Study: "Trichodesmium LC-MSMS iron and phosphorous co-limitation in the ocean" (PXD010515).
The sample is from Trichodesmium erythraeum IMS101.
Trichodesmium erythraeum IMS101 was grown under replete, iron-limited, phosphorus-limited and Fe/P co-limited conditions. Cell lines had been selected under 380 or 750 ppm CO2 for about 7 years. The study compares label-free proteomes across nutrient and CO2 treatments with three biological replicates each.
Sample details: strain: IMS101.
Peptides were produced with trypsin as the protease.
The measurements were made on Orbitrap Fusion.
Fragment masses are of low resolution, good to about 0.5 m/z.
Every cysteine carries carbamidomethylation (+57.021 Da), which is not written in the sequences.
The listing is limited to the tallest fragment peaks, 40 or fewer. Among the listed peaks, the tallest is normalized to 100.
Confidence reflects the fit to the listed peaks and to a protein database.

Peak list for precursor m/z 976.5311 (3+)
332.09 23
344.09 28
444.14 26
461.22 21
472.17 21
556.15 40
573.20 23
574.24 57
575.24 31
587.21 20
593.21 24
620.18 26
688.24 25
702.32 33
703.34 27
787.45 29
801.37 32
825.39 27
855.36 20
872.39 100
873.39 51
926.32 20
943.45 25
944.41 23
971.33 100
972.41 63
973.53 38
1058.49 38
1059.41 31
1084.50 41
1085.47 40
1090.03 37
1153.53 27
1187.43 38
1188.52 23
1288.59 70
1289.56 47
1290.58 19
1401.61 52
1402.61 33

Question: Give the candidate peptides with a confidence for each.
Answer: KAMLEDIAVLTGGQVITEDAGLKLENAK
Est. probability: 0.99

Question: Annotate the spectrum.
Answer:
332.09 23 y3
344.09 28 ?
444.14 26 b4
461.22 21 y4
472.17 21 y9^2+
556.15 40 ?
573.20 23 b5
574.24 57 y5
575.24 31 ?
587.21 20 ?
593.21 24 b11^2+
620.18 26 ?
688.24 25 b6
702.32 33 y6
703.34 27 ?
787.45 29 ?
801.37 32 b7
825.39 27 ?
855.36 20 b8-NH3 or y8-NH3
872.39 100 y8 or b8
873.39 51 ?
926.32 20 b18-H2O^2+ or y9-NH3
943.45 25 y9
944.41 23 ?
971.33 100 b9
972.41 63 b9 isotope
973.53 38 ?
1058.49 38 y10
1059.41 31 y10 isotope
1084.50 41 b10
1085.47 40 ?
1090.03 37 ?
1153.53 27 ?
1187.43 38 y11
1188.52 23 y11 isotope
1288.59 70 y12
1289.56 47 y12 isotope
1290.58 19 ?
1401.61 52 y13
1402.61 33 y13 isotope